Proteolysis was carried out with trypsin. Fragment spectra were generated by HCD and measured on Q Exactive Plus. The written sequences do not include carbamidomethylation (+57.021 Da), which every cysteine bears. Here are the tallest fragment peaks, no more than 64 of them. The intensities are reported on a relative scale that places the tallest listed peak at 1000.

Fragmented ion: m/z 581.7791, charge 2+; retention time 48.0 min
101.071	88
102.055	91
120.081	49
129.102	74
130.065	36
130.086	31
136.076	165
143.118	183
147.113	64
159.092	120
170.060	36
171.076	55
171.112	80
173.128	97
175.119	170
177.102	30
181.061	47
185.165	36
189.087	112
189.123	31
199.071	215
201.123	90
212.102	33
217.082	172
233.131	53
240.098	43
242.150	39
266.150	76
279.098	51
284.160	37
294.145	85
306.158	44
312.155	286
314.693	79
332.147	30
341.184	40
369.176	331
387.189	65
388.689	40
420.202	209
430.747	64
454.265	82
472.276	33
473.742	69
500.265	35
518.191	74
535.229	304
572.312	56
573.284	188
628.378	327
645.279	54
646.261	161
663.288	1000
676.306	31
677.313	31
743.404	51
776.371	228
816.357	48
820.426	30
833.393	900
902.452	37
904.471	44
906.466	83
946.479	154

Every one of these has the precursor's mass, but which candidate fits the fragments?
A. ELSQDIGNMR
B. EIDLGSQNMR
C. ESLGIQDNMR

C
b and y ion matches: 4 for A, 3 for B and 13 for C.

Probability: 99%
Marked peaks:
m/z 175.12: y1
m/z 306.16: y2
m/z 420.20: y3
m/z 535.23: y4
m/z 663.29: y5
m/z 332.15: y5^2
m/z 776.37: y6
m/z 388.69: y6^2
m/z 833.39: y7
m/z 946.48: y8
m/z 473.74: y8^2
m/z 217.08: b2
m/z 387.19: b4
m/z 645.28: y5-H2O
m/z 646.26: y5-NH3
m/z 199.07: b2-H2O
m/z 312.16: b3-H2O
m/z 369.18: b4-H2O
m/z 102.06: a1
m/z 189.09: a2
m/z 143.12: internal LG-CO
m/z 171.11: internal LG
m/z 173.13: internal SL-CO
m/z 201.12: internal SL
m/z 242.15: internal IQ
m/z 101.07: imm Q